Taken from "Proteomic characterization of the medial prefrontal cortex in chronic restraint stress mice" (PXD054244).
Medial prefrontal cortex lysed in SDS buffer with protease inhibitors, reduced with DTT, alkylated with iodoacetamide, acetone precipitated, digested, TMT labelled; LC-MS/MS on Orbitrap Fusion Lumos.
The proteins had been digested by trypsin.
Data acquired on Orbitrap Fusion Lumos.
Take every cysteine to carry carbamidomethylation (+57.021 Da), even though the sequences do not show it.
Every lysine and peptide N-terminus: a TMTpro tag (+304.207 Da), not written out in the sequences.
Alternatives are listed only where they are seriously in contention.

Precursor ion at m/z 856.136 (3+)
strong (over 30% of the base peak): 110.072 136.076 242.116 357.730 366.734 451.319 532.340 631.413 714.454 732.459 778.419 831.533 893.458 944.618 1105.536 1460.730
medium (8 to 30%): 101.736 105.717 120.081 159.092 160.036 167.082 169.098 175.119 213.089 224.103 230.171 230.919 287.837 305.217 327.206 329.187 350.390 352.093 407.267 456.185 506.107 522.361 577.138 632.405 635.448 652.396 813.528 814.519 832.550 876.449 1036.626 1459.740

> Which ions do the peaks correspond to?
175.119: y1 +R
778.419: y6
893.458: y7 +D
1105.536: y9 +PD
1459.740: y13
532.340: b2 +NL
631.413: b3 +V
732.459: b4 +T
831.533: b5 +V
944.618: b6 +L
714.454: b4-H2O
813.528: b5-H2O
814.519: b5-NH3
213.089: int. PD
224.103: int. PSG-H2O
242.116: int. PSG
136.076: immonium Y
305.217: intact tag

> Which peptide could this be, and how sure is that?
NLVTVLYPSGIPDDQLQAYR (prob. 0.99)

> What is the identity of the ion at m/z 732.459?
The peak at m/z 732.459 comes from b4, that is, the first 4 residues (NLVT), charge 1+.

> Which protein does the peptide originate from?
Ufm1-specific protease 2 (Ufsp2, Q99K23), residues 200 to 219.

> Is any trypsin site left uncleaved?
The peptide contains none.

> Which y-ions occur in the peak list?
y1, y6, y7, y9 and y13.